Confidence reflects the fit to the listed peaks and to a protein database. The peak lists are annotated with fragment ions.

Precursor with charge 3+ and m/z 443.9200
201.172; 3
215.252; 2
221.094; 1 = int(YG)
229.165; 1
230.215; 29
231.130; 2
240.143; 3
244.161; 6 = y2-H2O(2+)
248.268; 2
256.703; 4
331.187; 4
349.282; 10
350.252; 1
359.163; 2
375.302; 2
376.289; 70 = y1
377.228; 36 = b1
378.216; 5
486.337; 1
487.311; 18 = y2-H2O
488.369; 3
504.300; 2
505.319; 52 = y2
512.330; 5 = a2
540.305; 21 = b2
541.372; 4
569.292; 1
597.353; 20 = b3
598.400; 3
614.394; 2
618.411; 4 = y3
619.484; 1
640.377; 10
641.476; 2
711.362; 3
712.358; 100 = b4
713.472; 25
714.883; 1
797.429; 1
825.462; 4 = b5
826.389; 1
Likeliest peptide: [+229.1629]-FYGDLEK[+229.1629] (0.99)
Modified residues: a TMT 6/10/11-plex tag on the N-terminus and a TMT 6/10/11-plex tag on K7
Calculated mass: 1328.7382 Da
Share of listed intensity explained: 72%
Bonds covered: 6 of 6
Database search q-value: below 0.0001
Protein match: Calreticulin (Calr, P14211)
Location: 56-62
Species: Mus musculus
Measured neutral mass: 1328.738 Da

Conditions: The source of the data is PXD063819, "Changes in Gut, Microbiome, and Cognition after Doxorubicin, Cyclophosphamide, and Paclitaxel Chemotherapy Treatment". Sample organism: Mus musculus. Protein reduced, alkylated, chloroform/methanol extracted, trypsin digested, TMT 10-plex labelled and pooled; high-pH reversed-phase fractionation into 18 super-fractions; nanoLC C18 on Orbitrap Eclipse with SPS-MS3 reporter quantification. The peptides result from digestion with trypsin. Acquisition instrument: Orbitrap Eclipse.